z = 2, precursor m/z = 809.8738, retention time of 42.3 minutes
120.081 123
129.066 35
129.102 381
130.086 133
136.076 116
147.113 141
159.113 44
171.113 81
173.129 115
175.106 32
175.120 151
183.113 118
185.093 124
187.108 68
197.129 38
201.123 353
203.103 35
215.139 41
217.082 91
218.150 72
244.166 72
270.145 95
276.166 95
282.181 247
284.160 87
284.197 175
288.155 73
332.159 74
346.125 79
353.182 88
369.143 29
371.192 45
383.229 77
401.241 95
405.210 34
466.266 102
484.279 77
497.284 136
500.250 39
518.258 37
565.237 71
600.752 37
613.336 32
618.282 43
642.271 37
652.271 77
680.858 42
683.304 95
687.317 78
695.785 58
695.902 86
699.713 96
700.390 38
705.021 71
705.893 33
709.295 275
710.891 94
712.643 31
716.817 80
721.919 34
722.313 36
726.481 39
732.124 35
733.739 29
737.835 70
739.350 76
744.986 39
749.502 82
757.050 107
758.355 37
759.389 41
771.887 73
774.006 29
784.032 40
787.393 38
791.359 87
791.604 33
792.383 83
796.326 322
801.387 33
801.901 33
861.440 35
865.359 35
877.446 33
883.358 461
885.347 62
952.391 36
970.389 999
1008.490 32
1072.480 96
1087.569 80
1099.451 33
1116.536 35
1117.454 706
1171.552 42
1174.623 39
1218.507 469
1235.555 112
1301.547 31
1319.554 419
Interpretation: LSVTTFSSSGSC[+57.0215]ETR
Conf.: 99%
Lower-ranked matches: -
Molecular formula: C65H107N19O27S | Precursor error: +1.6 ppm | Share of listed intensity explained: 55% | Protein's organism: Homo sapiens
Annotated peaks:
  175.120 y1
  276.166 y2
  405.210 y3
  565.237 y4
  652.271 y5
  709.295 y6
  796.326 y7
  883.358 y8
  970.389 y9
  1117.454 y10
  1218.507 y11
  1319.554 y12
  201.123 b2
  401.241 b4
  1099.451 y10-H2O
  600.752 y11-H2O++
  1301.547 y12-H2O
  183.113 b2-H2O
  282.181 b3-H2O
  383.229 b4-H2O
  484.279 b5-H2O
  173.129 a2
  159.113 internal SV-CO
  175.106 internal TT-CO
  185.093 internal TT-H2O
  187.108 internal SV
  203.103 internal TT
  270.145 internal SVT-H2O
  288.155 internal SVT
  120.081 imm F

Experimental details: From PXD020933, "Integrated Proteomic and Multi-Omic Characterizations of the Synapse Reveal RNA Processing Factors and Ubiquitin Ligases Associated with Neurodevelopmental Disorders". The study covers Homo sapiens and Mus musculus. The study maps the composition of the excitatory synapse by proteomics of postsynaptic density (PSD) preparations from human iPSC-derived induced neurons and third-trimester fetal human cortex. It also maps the interactors of the neurodevelopmental disorder proteins CUL3 and DDX3X by immunoprecipitation from adult mouse cortex, with IgG as control. PSD fractionation (sucrose/Triton/deoxycholate) or antibody immunoprecipitation from cortex lysate; SDS-PAGE, gel slices trypsin-digested, peptides extracted, stage-tip desalting; nanoLC (EASY-nLC1200) on Q Exactive Plus Orbitrap. Sample details: strain: hiPSC-derived induced neurons; material: induced neurons; time: 3 weeks; extract: postsynaptic density fraction. The digestion used trypsin. These are HCD spectra.